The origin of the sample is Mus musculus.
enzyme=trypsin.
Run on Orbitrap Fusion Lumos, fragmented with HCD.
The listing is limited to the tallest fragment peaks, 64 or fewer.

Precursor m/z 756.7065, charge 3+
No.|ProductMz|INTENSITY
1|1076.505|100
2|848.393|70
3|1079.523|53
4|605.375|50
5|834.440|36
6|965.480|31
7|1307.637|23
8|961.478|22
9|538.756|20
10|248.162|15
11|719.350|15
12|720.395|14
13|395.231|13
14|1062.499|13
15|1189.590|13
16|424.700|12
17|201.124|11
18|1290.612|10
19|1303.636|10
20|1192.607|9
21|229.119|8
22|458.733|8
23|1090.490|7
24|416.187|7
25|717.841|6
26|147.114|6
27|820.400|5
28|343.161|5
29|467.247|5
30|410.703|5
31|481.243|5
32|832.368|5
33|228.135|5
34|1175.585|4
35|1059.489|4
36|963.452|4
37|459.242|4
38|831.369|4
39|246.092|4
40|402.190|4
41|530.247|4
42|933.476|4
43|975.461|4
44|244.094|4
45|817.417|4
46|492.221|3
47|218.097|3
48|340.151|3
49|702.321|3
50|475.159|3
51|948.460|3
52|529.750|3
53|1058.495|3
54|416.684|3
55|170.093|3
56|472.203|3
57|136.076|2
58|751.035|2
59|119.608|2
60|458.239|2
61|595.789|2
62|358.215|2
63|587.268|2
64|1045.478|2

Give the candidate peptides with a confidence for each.
#1 GYRDINEIDINMNDPLFTK, 99%

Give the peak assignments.
136.076,immonium Y
147.114,y1
201.124,internal-DI-CO
218.097,internal-NM-CO
228.135,internal-IN
229.119,internal-DI
244.094,internal-NE
246.092,internal-NM
248.162,y2
343.161,internal-DIN
358.215,internal-PLF
395.231,y3
416.187,b7-NH3^2
424.700,b7^2
472.203,internal-DINE
475.159,internal-NMND
481.243,b8^2
492.221,b4
529.750,b9-H2O^2
530.247,b9-NH3^2
538.756,b9^2
605.375,y5
702.321,b6-NH3
717.841,b12^2
719.350,b6
720.395,y6
751.035,p-NH3^3
817.417,y7-NH3
820.400,a7
831.369,b7-NH3
834.440,y7
848.393,b7
948.460,y8-NH3
961.478,b8
965.480,y8
1058.495,b9-H2O
1059.489,b9-NH3
1062.499,y9-NH3
1076.505,b9
1079.523,y9
1175.585,y10-NH3
1189.590,b10
1192.607,y10
1290.612,y11-NH3
1303.636,b11
1307.637,y11

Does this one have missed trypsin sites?
1 left uncut: after R3.

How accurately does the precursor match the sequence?
The mass error is +3.7 ppm, as the calculated m/z is 756.7037.